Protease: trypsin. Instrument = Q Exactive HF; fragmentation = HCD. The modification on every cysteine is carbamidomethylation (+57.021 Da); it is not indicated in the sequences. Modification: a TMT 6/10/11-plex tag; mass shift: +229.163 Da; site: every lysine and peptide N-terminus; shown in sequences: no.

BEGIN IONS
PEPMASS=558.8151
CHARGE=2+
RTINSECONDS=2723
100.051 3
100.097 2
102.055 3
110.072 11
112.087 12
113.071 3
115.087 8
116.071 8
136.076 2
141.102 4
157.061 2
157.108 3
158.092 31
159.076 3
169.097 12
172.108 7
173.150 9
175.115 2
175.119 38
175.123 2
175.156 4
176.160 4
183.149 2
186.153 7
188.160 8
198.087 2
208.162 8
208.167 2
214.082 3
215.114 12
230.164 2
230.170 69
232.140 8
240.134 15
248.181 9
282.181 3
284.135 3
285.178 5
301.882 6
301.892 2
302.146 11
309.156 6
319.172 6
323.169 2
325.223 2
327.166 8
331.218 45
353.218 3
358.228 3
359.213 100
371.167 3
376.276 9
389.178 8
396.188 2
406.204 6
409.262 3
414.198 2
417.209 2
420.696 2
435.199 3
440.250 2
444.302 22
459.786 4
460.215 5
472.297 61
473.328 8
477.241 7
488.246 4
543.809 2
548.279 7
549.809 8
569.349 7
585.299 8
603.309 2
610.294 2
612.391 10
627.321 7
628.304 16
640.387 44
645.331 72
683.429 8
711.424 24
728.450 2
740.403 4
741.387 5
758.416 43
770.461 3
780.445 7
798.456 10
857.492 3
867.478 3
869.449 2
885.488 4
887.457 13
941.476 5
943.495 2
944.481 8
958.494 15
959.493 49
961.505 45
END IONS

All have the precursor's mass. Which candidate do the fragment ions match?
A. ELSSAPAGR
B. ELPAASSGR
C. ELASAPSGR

It is B, ELPAASSGR. The b and y ion matches total 8 for A, 16 for B and 10 for C.

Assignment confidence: high
Ion assignments:
mz,ion
102.055,Imm-E
112.087,Imm-R-NH3
141.102,internal PA-CO
157.108,y_1-H2O
158.092,y_1-NH3
159.076,internal AS
169.097,internal PA
175.119,y_1
215.114,y_2-NH3
230.170,whole tag
232.140,y_2
240.134,internal PAA
282.181,internal LPA
302.146,y_3-NH3
319.172,y_3
323.169,y_7 2+
327.166,internal PAAS
331.218,a_1
353.218,internal LPAA
359.213,b_1
389.178,y_4-NH3
406.204,y_4
414.198,internal PAASS
444.302,a_2
460.215,y_5-NH3
472.297,b_2
477.241,y_5
548.279,y_6
549.809,precursor-H2O 2+
569.349,b_3
612.391,a_4
627.321,y_7-H2O
628.304,y_7-NH3
640.387,b_4
645.331,y_7
683.429,a_5
711.424,b_5
740.403,y_8-H2O
741.387,y_8-NH3
758.416,y_8
770.461,a_6
780.445,b_6-H2O
798.456,b_6
857.492,a_7
867.478,b_7-H2O
885.488,b_7